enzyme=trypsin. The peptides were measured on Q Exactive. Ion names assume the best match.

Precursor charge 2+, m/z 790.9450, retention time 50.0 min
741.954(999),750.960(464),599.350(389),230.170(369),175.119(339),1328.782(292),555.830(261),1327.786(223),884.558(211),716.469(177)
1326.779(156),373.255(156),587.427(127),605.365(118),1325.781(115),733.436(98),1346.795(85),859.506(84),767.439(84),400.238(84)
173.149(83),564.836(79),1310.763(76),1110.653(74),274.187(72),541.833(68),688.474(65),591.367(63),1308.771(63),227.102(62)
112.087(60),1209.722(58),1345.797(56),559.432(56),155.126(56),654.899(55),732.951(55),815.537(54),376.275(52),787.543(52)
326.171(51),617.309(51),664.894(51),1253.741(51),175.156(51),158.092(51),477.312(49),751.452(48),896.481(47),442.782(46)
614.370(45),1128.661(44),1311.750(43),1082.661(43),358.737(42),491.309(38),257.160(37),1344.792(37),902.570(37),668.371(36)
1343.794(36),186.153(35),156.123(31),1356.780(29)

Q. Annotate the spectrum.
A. 112.087 (imm(R-NH3)), 158.092 (y1-NH3), 175.119 (y1), 227.102 (int PE), 230.170 (cleaved tag), 257.160 (y2-NH3), 274.187 (y2), 326.171 (int PEV), 373.255 (y3), 442.782 (b4-H3PO4++), 491.309 (b5-H3PO4++), 555.830 (b6-H3PO4++), 559.432 (a1), 587.427 (b1), 599.350 (y5), 605.365 (b7-H3PO4++), 654.899 (b8-H3PO4++), 668.371 (y6-H3PO4), 688.474 (a2), 716.469 (b2), 741.954 (precursor-H3PO4++), 767.439 (y7-H3PO4), 787.543 (a3), 815.537 (b3), 884.558 (b4-H3PO4), 896.481 (y8-H3PO4), 1110.653 (b6-H3PO4), 1209.722 (b7-H3PO4)

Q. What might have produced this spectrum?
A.
* (+229.16)-K(+229.16)EVS(+79.97)PEVVR: 0.99

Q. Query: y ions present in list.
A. y1, y2, y3 and y5.

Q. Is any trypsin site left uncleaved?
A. 1 (after K1).